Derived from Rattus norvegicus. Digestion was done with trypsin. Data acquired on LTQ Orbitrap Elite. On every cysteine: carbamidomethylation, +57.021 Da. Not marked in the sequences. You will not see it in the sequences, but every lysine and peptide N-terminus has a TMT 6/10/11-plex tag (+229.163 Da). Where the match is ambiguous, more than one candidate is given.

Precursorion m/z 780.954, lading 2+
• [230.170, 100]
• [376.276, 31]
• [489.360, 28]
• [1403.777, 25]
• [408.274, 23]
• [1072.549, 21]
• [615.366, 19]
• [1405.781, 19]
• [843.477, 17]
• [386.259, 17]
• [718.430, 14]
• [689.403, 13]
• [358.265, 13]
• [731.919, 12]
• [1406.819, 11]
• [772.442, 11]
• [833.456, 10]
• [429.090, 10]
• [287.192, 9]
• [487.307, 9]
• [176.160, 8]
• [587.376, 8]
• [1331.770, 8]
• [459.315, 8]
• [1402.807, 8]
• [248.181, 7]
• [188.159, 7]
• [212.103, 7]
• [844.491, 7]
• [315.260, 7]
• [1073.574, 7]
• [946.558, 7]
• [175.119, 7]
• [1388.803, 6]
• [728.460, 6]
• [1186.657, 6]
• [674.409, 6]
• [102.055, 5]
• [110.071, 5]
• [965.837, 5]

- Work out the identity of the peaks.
  230.170 intact tag, 376.276 y1, 489.360 y2, 1072.549 b8, 615.366 b4, 843.477 b6, 386.259 b2, 718.430 y4, 358.265 a2, 772.442 p-NH3^2, 833.456 y5, 287.192 b1, 487.307 b3, 587.376 a4, 459.315 a3

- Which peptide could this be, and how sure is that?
  GVTQIDNDLK [firm]

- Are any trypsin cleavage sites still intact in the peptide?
  There are none.

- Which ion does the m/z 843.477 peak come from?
  The m/z 843.477 peak is b6, meaning the first 6 residues (GVTQID), charge 1+.

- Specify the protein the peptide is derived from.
  V-type proton ATPase subunit C 1 (Atp6v1c1, Q5FVI6), residues 128 to 137 (not unique: other genes encoding it, 1).

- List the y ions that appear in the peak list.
  y1, y2, y4 and y5.